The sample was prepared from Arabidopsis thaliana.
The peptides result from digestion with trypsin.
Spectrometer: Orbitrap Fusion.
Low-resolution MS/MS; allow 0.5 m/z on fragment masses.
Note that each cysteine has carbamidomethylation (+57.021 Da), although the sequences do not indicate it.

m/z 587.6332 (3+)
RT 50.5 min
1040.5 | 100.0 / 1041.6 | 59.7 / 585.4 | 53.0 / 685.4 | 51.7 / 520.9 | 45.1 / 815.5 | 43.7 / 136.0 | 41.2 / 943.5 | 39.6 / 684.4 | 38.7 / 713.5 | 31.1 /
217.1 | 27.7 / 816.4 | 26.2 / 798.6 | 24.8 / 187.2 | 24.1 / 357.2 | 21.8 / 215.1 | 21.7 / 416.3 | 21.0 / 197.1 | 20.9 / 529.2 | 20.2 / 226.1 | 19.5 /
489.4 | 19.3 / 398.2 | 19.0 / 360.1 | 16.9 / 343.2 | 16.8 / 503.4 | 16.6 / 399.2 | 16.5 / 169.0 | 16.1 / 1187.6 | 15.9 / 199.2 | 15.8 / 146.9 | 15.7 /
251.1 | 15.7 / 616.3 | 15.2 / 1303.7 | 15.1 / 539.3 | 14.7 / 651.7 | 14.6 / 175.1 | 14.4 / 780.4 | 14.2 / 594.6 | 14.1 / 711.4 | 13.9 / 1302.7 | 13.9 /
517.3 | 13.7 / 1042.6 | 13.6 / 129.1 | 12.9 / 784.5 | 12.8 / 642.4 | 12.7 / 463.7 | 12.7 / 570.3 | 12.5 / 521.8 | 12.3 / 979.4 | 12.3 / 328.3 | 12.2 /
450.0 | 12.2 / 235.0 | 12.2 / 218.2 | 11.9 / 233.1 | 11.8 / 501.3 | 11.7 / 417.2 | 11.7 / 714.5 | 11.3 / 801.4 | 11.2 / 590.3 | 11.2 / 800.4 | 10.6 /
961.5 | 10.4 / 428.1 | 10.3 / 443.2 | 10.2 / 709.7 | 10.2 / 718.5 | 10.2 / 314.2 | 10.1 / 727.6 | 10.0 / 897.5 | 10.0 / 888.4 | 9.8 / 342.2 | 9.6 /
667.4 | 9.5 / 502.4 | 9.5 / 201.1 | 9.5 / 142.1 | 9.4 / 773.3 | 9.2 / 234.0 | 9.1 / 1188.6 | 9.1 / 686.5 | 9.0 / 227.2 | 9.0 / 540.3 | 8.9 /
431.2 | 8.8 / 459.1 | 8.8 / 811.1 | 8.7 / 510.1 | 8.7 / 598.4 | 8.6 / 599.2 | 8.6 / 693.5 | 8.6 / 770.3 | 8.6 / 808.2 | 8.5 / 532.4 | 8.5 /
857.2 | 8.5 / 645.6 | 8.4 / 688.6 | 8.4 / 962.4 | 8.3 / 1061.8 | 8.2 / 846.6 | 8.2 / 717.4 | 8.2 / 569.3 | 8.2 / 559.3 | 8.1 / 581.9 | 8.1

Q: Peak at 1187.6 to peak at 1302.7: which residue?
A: The spacing comes out at 115.1. That corresponds to aspartate (D), residue mass 115.0.

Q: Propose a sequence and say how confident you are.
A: ITMIDFPQMVSVSHR
Assignment confidence: 99%

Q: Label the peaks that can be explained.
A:
- y1, 175.1
- a2, 187.2
- b2-18, 197.1
- b2, 215.1
- y3, 399.2
- y9(2+), 520.9
- b9(2+), 539.3
- precursor-18(3+), 581.9
- y5, 585.4
- y10(2+), 594.6
- y6, 684.4
- y7, 815.5
- y7 13C, 816.4
- y8, 943.5
- y9, 1040.5
- y9 13C, 1041.6
- y10, 1187.6
- y10 13C, 1188.6
- y11, 1302.7